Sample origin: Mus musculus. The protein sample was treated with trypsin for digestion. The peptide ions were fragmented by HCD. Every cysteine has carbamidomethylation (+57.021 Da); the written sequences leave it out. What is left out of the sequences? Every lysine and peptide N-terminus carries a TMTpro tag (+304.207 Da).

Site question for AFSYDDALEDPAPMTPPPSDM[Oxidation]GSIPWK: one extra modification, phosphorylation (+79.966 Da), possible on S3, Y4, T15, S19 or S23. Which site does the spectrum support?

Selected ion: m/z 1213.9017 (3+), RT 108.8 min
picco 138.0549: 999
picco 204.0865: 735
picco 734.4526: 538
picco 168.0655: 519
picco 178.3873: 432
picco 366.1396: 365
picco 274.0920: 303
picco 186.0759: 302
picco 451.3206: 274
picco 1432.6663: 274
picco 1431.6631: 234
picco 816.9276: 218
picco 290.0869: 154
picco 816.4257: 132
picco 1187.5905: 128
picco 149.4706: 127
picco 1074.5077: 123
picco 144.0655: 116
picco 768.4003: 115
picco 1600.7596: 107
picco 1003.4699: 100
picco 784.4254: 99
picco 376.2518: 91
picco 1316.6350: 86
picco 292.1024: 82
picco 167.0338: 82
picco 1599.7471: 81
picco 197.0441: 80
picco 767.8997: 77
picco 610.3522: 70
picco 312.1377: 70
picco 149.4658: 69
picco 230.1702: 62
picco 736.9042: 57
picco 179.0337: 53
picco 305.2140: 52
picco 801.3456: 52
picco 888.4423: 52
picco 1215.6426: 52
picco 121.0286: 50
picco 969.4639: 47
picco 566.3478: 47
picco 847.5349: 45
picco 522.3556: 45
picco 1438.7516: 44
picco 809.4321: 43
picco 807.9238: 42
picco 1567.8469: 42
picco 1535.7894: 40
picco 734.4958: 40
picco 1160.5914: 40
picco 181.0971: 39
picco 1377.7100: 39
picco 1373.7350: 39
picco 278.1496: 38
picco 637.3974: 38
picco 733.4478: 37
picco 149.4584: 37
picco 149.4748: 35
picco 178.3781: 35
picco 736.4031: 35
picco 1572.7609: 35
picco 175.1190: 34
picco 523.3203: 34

Take y(11)^2 at 767.8997 and y(12)^2 at 816.4257: this evidence fits T15 and not S19. T15, not S23, is consistent with y(11)^2 at 767.8997 and y(12)^2 at 816.4257. Putting the modification on T15 matches b(7) at 1074.5077, b(8) at 1187.5905 and b(10) at 1431.6631; putting it on Y4 does not. The location is T15: AFSYDDALEDPAPMT[Phospho]PPPSDM[Oxidation]GSIPWK.

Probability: 0.95
Peak labels: 305.2140: whole tag, 376.2518: b(1), 451.3206: y(1), 523.3203: b(2), 610.3522: b(3), 637.3974: y(2), 734.4526: y(3), 767.8997: y(11)^2, 768.4003: y(11)^2 iso1, 784.4254: y(12)-64^2, 816.4257: y(12)^2, 816.9276: y(12)^2 iso1, 847.5349: y(4), 888.4423: b(5), 1003.4699: b(6), 1074.5077: b(7), 1187.5905: b(8), 1316.6350: b(9), 1373.7350: y(10)-64, 1431.6631: b(10), 1432.6663: b(10) iso1, 1567.8469: y(12)-64, 1599.7471: b(12), 1600.7596: b(12) iso1